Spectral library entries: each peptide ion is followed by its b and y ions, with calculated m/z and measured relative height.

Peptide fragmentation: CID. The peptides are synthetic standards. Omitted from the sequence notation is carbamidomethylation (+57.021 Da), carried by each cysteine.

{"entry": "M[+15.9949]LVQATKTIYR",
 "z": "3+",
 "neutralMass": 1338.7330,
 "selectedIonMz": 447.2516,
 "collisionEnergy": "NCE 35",
 "mz": [175.119, 226.137, 261.127, 276.661, 338.182, 340.708, 360.195, 391.232, 394.720, 451.266, 488.254, 490.780, 501.786, 540.314, 552.314, 559.291, 583.318, 596.856, 660.339, 680.409, 781.457, 788.433, 852.494, 889.481, 980.552, 1002.565],
 "I": [2, 1, 9, 2, 12, 4, 6, 8, 3, 2, 2, 18, 1, 100, 10, 1, 1, 13, 2, 1, 2, 1, 1, 1, 1, 1],
 "annotation": ["y1", "y3^2", "b2", "y4^2", "y2", "y5^2", "b3", "y6^2", "b7^2", "y3", "b4", "y8^2", "b9^2", "y9^2", "y4", "b5", "b10^2", "y10^2", "b6", "y5", "y6", "b7", "y7", "b8", "y8", "b9"]}

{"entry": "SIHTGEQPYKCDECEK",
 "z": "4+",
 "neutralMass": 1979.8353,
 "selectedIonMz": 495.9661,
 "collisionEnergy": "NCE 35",
 "mz": [147.113, 201.123, 218.597, 220.119, 248.629, 276.155, 283.118, 313.151, 338.182, 340.631, 377.180, 377.820, 410.171, 420.647, 425.706, 434.536, 436.186, 439.230, 472.879, 484.694, 507.238, 514.878, 548.561, 565.229, 566.226, 569.236, 571.285, 594.247, 612.251, 614.752, 625.294, 631.942, 651.301, 678.782, 680.256, 753.353, 822.337, 840.286, 853.351, 968.381, 1013.469],
 "I": [1, 1, 1, 1, 1, 1, 1, 3, 2, 1, 22, 7, 20, 1, 2, 1, 2, 1, 1, 3, 1, 1, 1, 1, 2, 1, 1, 2, 1, 100, 5, 1, 1, 1, 1, 4, 1, 1, 1, 1, 1],
 "annotation": ["y1", "b2", "y3^2", "b4^2", "b5^2", "y2", "y4^2", "b6^2", "b3", "y5^2", "b7^2", "y8^3", "y9^3", "y6^2", "b8^2", "b11^3", "y3", "b4", "b12^3", "y7^2", "b9^2", "y12^3", "y13^3", "y4", "y8^2", "b14^3", "b10^2", "y14^3", "b15^3", "y9^2", "b6", "y15^3", "b11^2", "y10^2", "y5", "b7", "y13^2", "y6", "b14^2", "y7", "b9"]}

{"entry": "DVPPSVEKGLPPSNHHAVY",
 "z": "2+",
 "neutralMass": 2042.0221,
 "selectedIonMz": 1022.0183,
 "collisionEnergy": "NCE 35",
 "mz": [312.155, 352.187, 409.208, 455.237, 489.246, 496.240, 511.246, 560.306, 595.309, 596.299, 626.305, 652.348, 660.346, 709.370, 724.351, 740.347, 817.918, 827.379, 846.429, 852.446, 866.444, 881.947, 909.468, 914.971, 924.432, 931.481, 964.505, 1021.485, 1022.552, 1119.604, 1134.569, 1191.591, 1216.657, 1303.689, 1319.686, 1417.732, 1448.728, 1547.797, 1554.791, 1634.828, 1691.850, 1731.881, 1828.934],
 "I": [1, 1, 1, 1, 2, 1, 1, 1, 2, 1, 2, 1, 1, 1, 4, 5, 2, 2, 5, 2, 3, 10, 4, 100, 5, 33, 39, 1, 1, 1, 2, 7, 1, 1, 4, 1, 2, 1, 3, 1, 1, 2, 1],
 "annotation": ["b3", "y3", "b4", "b9^2", "y4", "b5", "y9^2", "b11^2", "b6", "y11^2", "y5", "b13^2", "y12^2", "b14^2", "b7", "y6", "y15^2", "y7", "b16^2", "b8", "y16^2", "b17^2", "b9", "y17^2", "y8", "b18^2", "y18^2", "y9", "b10", "b11", "y10", "y11", "b12", "b13", "y12", "b14", "y13", "y14", "b15", "y15", "b16", "y16", "y17"]}

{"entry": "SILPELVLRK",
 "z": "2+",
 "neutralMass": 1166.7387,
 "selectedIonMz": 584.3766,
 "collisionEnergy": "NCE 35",
 "mz": [201.123, 303.214, 314.207, 379.250, 411.260, 416.298, 427.777, 484.319, 511.324, 515.366, 540.303, 540.861, 628.450, 653.387, 752.455, 757.493, 854.546, 865.539, 967.630, 1021.640],
 "I": [15, 3, 9, 1, 3, 6, 100, 75, 3, 7, 2, 2, 11, 1, 1, 5, 98, 1, 11, 6],
 "annotation": ["b2", "y2", "b3", "y6^2", "b4", "y3", "y7^2", "y8^2", "b9^2", "y4", "b5", "y9^2", "y5", "b6", "b7", "y6", "y7", "b8", "y8", "b9"]}

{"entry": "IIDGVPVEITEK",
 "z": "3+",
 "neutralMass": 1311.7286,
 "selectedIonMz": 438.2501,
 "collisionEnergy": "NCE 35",
 "mz": [147.113, 227.175, 276.155, 310.169, 342.202, 377.203, 399.224, 408.229, 486.274, 490.287, 498.292, 543.787, 595.345, 600.330, 619.330, 694.413, 718.398, 815.451, 823.456],
 "I": [5, 21, 3, 7, 5, 6, 54, 100, 1, 8, 60, 33, 27, 8, 39, 7, 6, 14, 2],
 "annotation": ["y1", "b2", "y2", "y5^2", "b3", "y3", "b4", "y7^2", "y9^2", "y4", "b5", "y10^2", "b6", "y11^2", "y5", "b7", "y6", "y7", "b8"]}

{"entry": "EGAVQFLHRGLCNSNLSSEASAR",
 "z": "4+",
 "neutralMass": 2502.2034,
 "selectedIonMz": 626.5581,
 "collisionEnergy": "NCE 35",
 "mz": [187.071, 246.156, 258.108, 267.138, 310.654, 333.188, 354.170, 357.177, 404.225, 410.712, 467.733, 485.235, 511.249, 523.925, 533.268, 541.262, 548.288, 561.939, 568.271, 599.634, 620.300, 628.644, 632.304, 648.286, 657.655, 673.666, 684.846, 700.669, 704.828, 707.332, 716.352, 724.348, 733.339, 741.867, 745.388, 749.375, 753.359, 773.054, 785.383, 792.061, 811.389, 820.416, 842.405, 882.447, 898.947, 934.459, 936.461, 942.463, 985.979, 1021.491, 1050.500, 1086.019, 1095.569, 1123.558, 1129.535, 1135.534, 1165.053, 1187.588, 1208.653, 1295.564],
 "I": [1, 4, 3, 1, 21, 18, 13, 4, 56, 7, 5, 4, 8, 5, 36, 7, 7, 38, 14, 100, 60, 1, 2, 4, 7, 5, 10, 29, 12, 65, 5, 41, 16, 5, 6, 9, 21, 10, 16, 10, 4, 9, 66, 6, 54, 11, 1, 33, 6, 1, 5, 1, 1, 1, 1, 1, 1, 1, 1, 1],
 "annotation": ["b2", "y2", "b3", "y5^2", "y6^2", "y3", "y7^2", "b4", "y4", "y8^2", "y9^2", "b5", "y10^2", "b14^3", "y5", "y15^3", "b10^2", "b15^3", "y11^2", "b16^3", "y6", "b17^3", "b6", "y12^2", "b18^3", "y18^3", "b12^2", "b19^3", "y13^2", "y7", "y19^3", "b20^3", "y14^2", "b13^2", "b7", "y20^3", "b21^3", "y21^3", "b14^2", "y22^3", "y15^2", "y8", "b15^2", "b8", "b16^2", "y9", "y17^2", "b17^2", "b18^2", "y10", "b19^2", "b20^2", "b10", "y20^2", "b21^2", "y11", "b22^2", "y22^2", "b11", "y12"]}

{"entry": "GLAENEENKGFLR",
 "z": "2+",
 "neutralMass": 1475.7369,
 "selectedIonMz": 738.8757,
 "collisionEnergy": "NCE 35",
 "mz": [242.150, 288.203, 367.719, 371.193, 432.240, 435.271, 485.235, 492.293, 493.233, 496.762, 521.744, 553.783, 595.278, 614.278, 618.304, 620.388, 651.820, 653.823, 710.365, 734.431, 743.321, 857.364, 863.473, 985.458, 992.516, 1042.480, 1106.559, 1189.548, 1235.601, 1302.632, 1306.639],
 "I": [4, 9, 1, 3, 2, 12, 3, 71, 15, 2, 1, 50, 1, 5, 32, 20, 1, 100, 8, 11, 1, 4, 42, 5, 31, 5, 41, 7, 10, 11, 8],
 "annotation": ["b3", "y2", "y6^2", "b4", "y7^2", "y3", "b5", "y4", "b9^2", "y8^2", "b10^2", "y9^2", "b11^2", "b6", "y10^2", "y5", "b12^2", "y11^2", "y12^2", "y6", "b7", "b8", "y7", "b9", "y8", "b10", "y9", "b11", "y10", "b12", "y11"]}

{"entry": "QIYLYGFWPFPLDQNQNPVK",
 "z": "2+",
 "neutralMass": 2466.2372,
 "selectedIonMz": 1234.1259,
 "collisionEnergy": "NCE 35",
 "mz": [405.213, 457.277, 518.297, 585.336, 650.338, 681.361, 699.378, 738.382, 791.904, 827.437, 885.451, 893.949, 942.464, 975.481, 1032.023, 1055.548, 1071.530, 1113.555, 1152.601, 1168.583, 1299.669, 1315.651, 1396.722, 1412.704, 1525.788, 1582.801, 1640.815, 1729.870, 1768.873, 1786.891, 1949.954],
 "I": [2, 1, 1, 1, 1, 3, 2, 1, 2, 8, 10, 1, 7, 6, 4, 9, 33, 9, 35, 3, 4, 8, 100, 1, 3, 32, 1, 5, 2, 15, 3],
 "annotation": ["b3", "y4", "b4", "y5", "y11^2", "b5", "y6", "b6", "y13^2", "y7", "b7", "y15^2", "y8", "y16^2", "y17^2", "y9", "b8", "y18^2", "y10", "b9", "y11", "b10", "y12", "b11", "b12", "y13", "b13", "y14", "b14", "y15", "y16"]}

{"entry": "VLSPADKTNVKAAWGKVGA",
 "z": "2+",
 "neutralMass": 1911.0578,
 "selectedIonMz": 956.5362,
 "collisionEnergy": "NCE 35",
 "mz": [300.192, 374.240, 397.245, 431.261, 444.259, 468.282, 513.285, 577.332, 583.309, 601.338, 617.341, 648.370, 665.385, 688.378, 711.404, 722.899, 741.409, 758.418, 759.415, 769.920, 806.944, 812.451, 833.967, 850.460, 883.502, 887.510, 907.002, 912.012, 926.494, 986.578, 1025.563, 1100.621, 1153.658, 1201.669, 1224.695, 1295.732, 1329.764, 1444.791, 1481.811, 1515.828, 1538.833, 1612.881, 1666.927, 1699.913],
 "I": [1, 3, 1, 9, 2, 1, 1, 1, 10, 2, 11, 2, 6, 11, 4, 3, 9, 4, 15, 10, 70, 6, 57, 48, 100, 18, 5, 56, 15, 5, 14, 6, 10, 13, 9, 17, 22, 2, 11, 2, 3, 3, 1, 1],
 "annotation": ["b3", "y4", "b4", "y5", "y9^2", "b5", "b10^2", "b11^2", "b6", "y12^2", "y6", "b13^2", "y13^2", "y7", "b7", "y14^2", "b14^2", "y15^2", "y8", "b15^2", "y16^2", "b8", "b16^2", "y17^2", "b17^2", "y9", "y18^2", "b18^2", "b9", "y10", "b10", "y11", "b11", "y12", "b12", "b13", "y13", "y14", "b14", "y15", "b15", "y16", "b16", "y17"]}

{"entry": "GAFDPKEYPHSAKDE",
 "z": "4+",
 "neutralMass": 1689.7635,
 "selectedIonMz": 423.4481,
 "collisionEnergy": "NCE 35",
 "mz": [129.066, 148.060, 229.442, 263.087, 275.129, 276.134, 308.658, 316.147, 343.659, 359.161, 373.179, 381.514, 391.161, 391.182, 392.185, 401.860, 410.524, 434.203, 434.210, 454.711, 462.219, 472.553, 473.717, 488.214, 503.237, 521.576, 538.238, 545.255, 549.251, 571.767, 602.286, 615.283, 616.309, 650.801, 650.812, 686.310, 708.326, 745.352, 783.363, 946.427],
 "I": [2, 1, 1, 5, 1, 1, 1, 1, 1, 1, 1, 1, 15, 15, 3, 1, 1, 100, 100, 1, 1, 1, 1, 1, 1, 71, 1, 1, 1, 1, 1, 1, 1, 1, 1, 1, 1, 1, 1, 1],
 "annotation": ["b2", "y1", "y6^3", "y2", "y5^2", "b3", "b6^2", "y8^3", "y6^2", "y9^3", "b7^2", "b10^3", "b4", "y3", "y7^2", "y10^3", "b11^3", "b12^3", "y11^3", "b8^2", "y4", "y12^3", "y8^2", "b5", "b9^2", "y13^3", "y9^2", "y14^3", "y5", "b10^2", "y10^2", "b11^2", "b6", "b12^2", "y11^2", "y6", "y12^2", "b7", "y7", "y8"]}

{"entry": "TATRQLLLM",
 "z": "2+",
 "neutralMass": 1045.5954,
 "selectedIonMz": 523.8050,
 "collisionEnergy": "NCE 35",
 "mz": [150.058, 173.092, 263.142, 274.140, 336.195, 376.226, 392.737, 430.241, 437.763, 449.279, 473.281, 489.311, 558.299, 617.369, 671.383, 773.470, 784.468, 874.518, 897.552, 945.555],
 "I": [5, 2, 53, 1, 1, 10, 15, 4, 2, 100, 2, 2, 3, 1, 20, 1, 92, 8, 37, 1],
 "annotation": ["y1", "b2", "y2", "b3", "b6^2", "y3", "b7^2", "b4", "y7^2", "b8^2", "y8^2", "y4", "b5", "y5", "b6", "y6", "b7", "y7", "b8", "y8"]}

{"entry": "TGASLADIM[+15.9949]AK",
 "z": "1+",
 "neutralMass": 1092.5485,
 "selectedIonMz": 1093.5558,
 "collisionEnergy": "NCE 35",
 "mz": [317.146, 365.185, 430.230, 478.269, 501.267, 593.296, 616.294, 664.333, 729.378, 777.417, 864.450, 876.413, 935.487, 947.450, 992.508],
 "I": [1, 37, 5, 100, 8, 33, 32, 33, 63, 12, 26, 25, 19, 34, 4],
 "annotation": ["b4", "y3", "b5", "y4", "b6", "y5", "b7", "y6", "b8", "y7", "y8", "b9", "y9", "b10", "y10"]}

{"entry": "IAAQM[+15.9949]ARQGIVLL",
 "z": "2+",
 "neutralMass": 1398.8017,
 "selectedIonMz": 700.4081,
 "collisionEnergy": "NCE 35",
 "mz": [245.186, 256.166, 344.254, 384.224, 435.282, 443.732, 457.338, 472.243, 514.360, 528.785, 531.260, 572.829, 578.319, 602.297, 608.348, 634.861, 642.419, 643.866, 758.398, 798.520, 869.557, 886.456, 943.478, 1016.592, 1056.562, 1144.651, 1155.630, 1215.688, 1268.714, 1286.725],
 "I": [3, 1, 3, 1, 1, 1, 1, 6, 6, 19, 1, 1, 100, 2, 3, 47, 3, 1, 3, 2, 2, 2, 3, 1, 16, 1, 10, 1, 1, 1],
 "annotation": ["y2", "b3", "y3", "b4", "y8^2", "b8^2", "y4", "b9^2", "y5", "b10^2", "b5", "y10^2", "b11^2", "b6", "y11^2", "b12^2", "y6", "y12^2", "b7", "y7", "y8", "b8", "b9", "y9", "b10", "y10", "b11", "y11", "b12", "y12"]}